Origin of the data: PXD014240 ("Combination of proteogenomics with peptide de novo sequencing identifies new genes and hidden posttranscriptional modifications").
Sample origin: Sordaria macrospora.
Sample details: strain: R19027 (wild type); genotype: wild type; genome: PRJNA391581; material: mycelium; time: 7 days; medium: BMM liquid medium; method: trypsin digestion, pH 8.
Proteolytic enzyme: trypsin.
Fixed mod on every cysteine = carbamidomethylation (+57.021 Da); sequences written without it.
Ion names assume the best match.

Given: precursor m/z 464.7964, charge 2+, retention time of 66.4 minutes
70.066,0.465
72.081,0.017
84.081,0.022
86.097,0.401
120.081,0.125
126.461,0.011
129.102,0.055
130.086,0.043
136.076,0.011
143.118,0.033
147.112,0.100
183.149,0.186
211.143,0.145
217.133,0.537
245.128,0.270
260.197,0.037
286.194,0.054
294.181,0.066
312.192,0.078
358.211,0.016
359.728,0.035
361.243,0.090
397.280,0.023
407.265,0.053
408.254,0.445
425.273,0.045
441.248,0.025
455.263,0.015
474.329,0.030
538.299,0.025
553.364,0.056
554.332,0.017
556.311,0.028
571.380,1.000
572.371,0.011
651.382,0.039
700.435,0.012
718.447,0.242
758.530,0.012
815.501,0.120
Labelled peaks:
147.112: y1
260.197: y2
361.243: y3
474.329: y4
571.380: y5
286.194: y5(2+)
718.447: y6
359.728: y6(2+)
815.501: y7
408.254: y7(2+)
211.143: b2
358.211: b3
455.263: b4
129.102: y1-H2O
130.086: y1-NH3
553.364: y5-H2O
700.435: y6-H2O
651.382: b6-H2O
183.149: a2
217.133: internal-PF-CO
245.128: internal-PF
294.181: internal-PLT-H2O
312.192: internal-PLT
425.273: internal-PLTI
556.311: internal-PFPLT
70.066: imm P
84.081: imm K-NH3
86.097: imm L/I
120.081: imm F
Putative peptide: LPFPLTIK (confidence 99%)
Elemental formula: C47H77N9O10; Calculated monoisotopic mass: 927.5793 Da; Mass error: -1.2 ppm; Matched intensity: 95%; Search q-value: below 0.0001; Protein: ER membrane protein complex subunit 3 (SMACR_00242, A0A8S9A820); Location: 150-157; Species: Sordaria macrospora